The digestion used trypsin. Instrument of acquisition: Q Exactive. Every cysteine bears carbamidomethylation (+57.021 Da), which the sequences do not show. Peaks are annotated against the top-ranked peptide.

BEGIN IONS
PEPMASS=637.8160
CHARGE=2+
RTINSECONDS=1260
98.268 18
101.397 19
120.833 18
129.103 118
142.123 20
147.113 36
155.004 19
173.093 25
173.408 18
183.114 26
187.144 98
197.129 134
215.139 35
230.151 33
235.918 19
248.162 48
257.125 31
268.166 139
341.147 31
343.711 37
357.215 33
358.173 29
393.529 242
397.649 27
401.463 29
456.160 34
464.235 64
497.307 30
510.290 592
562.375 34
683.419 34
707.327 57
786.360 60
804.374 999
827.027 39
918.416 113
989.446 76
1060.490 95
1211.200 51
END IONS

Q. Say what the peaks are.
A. y1-H2O+ at 129.103, y1+ at 147.113, int TA at 173.093, a2+ at 187.144, b2-H2O+ at 197.129, b2+ at 215.139, y2-H2O+ at 230.151, y2+ at 248.162, int AAN at 257.125, b3-H2O+ at 268.166, int PGGE at 341.147, b4+ at 357.215, int TAAN at 358.173, y4+ at 464.235, y7+ at 707.327, y8-H2O+ at 786.360, y8+ at 804.374, y9+ at 918.416, y10+ at 989.446, y11+ at 1060.490

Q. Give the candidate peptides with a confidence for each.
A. LTAANPGGESETK
Probability: 99%
Also possible: -

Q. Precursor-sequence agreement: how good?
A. Calculated m/z 637.8148 implies an error of +1.9 ppm.